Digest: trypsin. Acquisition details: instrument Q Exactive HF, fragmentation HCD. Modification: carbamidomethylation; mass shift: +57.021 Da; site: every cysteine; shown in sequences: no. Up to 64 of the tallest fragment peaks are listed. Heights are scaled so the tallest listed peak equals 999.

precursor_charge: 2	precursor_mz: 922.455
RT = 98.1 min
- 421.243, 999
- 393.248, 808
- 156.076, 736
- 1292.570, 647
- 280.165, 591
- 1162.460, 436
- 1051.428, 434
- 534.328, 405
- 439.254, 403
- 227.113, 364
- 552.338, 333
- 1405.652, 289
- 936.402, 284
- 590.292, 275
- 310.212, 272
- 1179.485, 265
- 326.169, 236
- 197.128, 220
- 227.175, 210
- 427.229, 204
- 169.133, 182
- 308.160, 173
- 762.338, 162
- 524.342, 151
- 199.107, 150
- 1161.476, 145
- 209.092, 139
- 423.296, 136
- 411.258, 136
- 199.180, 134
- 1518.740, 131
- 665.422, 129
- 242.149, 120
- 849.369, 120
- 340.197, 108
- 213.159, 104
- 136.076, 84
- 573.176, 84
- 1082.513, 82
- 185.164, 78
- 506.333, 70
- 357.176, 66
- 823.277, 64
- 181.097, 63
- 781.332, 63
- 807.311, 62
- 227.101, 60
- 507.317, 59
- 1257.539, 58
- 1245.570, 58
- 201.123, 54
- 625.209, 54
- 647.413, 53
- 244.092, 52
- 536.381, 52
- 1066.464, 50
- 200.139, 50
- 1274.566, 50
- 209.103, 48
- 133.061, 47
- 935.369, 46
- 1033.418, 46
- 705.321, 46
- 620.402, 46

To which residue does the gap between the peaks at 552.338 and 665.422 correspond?
The two peaks differ by 113.084; this matches leucine or isoleucine (L/I), residue mass 113.084.

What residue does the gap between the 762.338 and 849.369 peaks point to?
The gap comes to 87.031. The residue that fits is serine (S), residue mass 87.032.

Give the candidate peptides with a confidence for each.
EPVLLLQDSSGDYSLAH - 0.99

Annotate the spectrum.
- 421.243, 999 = b(4)-H2O
- 393.248, 808 = unknown
- 156.076, 736 = y(1)
- 1292.570, 647 = y(12)
- 280.165, 591 = unknown
- 1162.460, 436 = y(11)-NH3
- 1051.428, 434 = y(10)
- 534.328, 405 = b(5)-H2O
- 439.254, 403 = b(4)
- 227.113, 364 = y(2)
- 552.338, 333 = b(5)
- 1405.652, 289 = y(13)
- 936.402, 284 = y(9)
- 590.292, 275 = y(5)
- 310.212, 272 = PVL internal
- 1179.485, 265 = y(11)
- 326.169, 236 = b(3)
- 197.128, 220 = PV internal
- 227.175, 210 = LL internal
- 427.229, 204 = y(4)
- 169.133, 182 = PV-CO internal
- 308.160, 173 = b(3)-H2O
- 762.338, 162 = y(7)
- 524.342, 151 = a(5)
- 199.107, 150 = a(2)
- 1161.476, 145 = y(11)-H2O
- 209.092, 139 = b(2)-H2O
- 423.296, 136 = PVLL internal
- 411.258, 136 = a(4)
- 199.180, 134 = LL-CO internal
- 1518.740, 131 = y(14)
- 665.422, 129 = b(6)
- 242.149, 120 = LQ internal
- 849.369, 120 = y(8)
- 340.197, 108 = y(3)
- 213.159, 104 = VL internal
- 136.076, 84 = imm(Y)
- 573.176, 84 = unknown
- 1082.513, 82 = unknown
- 185.164, 78 = VL-CO internal
- 506.333, 70 = unknown
- 357.176, 66 = LQD internal
- 823.277, 64 = unknown
- 181.097, 63 = unknown
- 781.332, 63 = unknown
- 807.311, 62 = unknown
- 227.101, 60 = b(2)
- 507.317, 59 = unknown
- 1257.539, 58 = unknown
- 1245.570, 58 = unknown
- 201.123, 54 = SL internal
- 625.209, 54 = unknown
- 647.413, 53 = b(6)-H2O
- 244.092, 52 = QD internal
- 536.381, 52 = PVLLL internal
- 1066.464, 50 = unknown
- 200.139, 50 = unknown
- 1274.566, 50 = y(12)-H2O
- 209.103, 48 = y(2)-H2O
- 133.061, 47 = unknown
- 935.369, 46 = unknown
- 1033.418, 46 = y(10)-H2O
- 705.321, 46 = y(6)
- 620.402, 46 = unknown

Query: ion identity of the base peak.
The identity of the m/z 421.243 peak is b(4)-H2O: the first 4 residues (EPVL), charge 1+ after loss of water.